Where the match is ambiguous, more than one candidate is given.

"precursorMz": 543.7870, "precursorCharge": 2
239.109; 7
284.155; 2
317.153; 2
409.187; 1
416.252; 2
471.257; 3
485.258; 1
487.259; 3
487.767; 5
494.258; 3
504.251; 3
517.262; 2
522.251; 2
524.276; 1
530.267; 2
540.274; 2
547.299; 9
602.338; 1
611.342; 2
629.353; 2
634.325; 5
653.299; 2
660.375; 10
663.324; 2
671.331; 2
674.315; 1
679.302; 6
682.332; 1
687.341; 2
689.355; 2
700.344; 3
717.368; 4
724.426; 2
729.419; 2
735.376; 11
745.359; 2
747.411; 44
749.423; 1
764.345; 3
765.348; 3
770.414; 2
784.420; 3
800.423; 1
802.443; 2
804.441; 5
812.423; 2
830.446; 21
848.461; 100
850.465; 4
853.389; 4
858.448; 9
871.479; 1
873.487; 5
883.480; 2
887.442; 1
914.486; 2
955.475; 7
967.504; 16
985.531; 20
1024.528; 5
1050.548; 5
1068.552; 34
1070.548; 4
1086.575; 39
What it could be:
1) THTSLMQRL (firm, 99%)
Elemental formula: C45H79N15O14S | Calculated monoisotopic mass: 1085.5652 Da | Precursor mass error: -5.3 ppm | Share of listed intensity explained: 62% | Bonds covered: 7 of 8 | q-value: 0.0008 | Protein: E3 ubiquitin-protein ligase UBR5 (UBR5, O95071) | Protein positions: 2322-2330 | Taxon: Homo sapiens | Observed mass: 1085.559 Da | Stretches of unproven order: Q7-R8
Matched peaks:
* 239.109 = b2
* 409.187 = b4-H2O
* 416.252 = y3
* 522.251 = b5-H2O
* 530.267 = y4-NH3
* 540.274 = b5
* 547.299 = y4
* 653.299 = b6-H2O
* 660.375 = y5
* 671.331 = b6
* 729.419 = y6-H2O
* 747.411 = y6
* 830.446 = y7-H2O
* 848.461 = y7
* 955.475 = b8
* 967.504 = y8-H2O
* 985.531 = y8
* 1086.575 = parent

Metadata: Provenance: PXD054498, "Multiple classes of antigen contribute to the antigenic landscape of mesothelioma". Origin (species): Homo sapiens. Sample conditions: material: pleural effusion cells; clinical group: epithelioid malignant pleural mesothelioma; extract: HLA class I peptides (W6/32 immunoprecipitation). The spectra come from peptides that were not subjected to protease digestion. Spectra were acquired on Bruker Daltonics timsTOF series.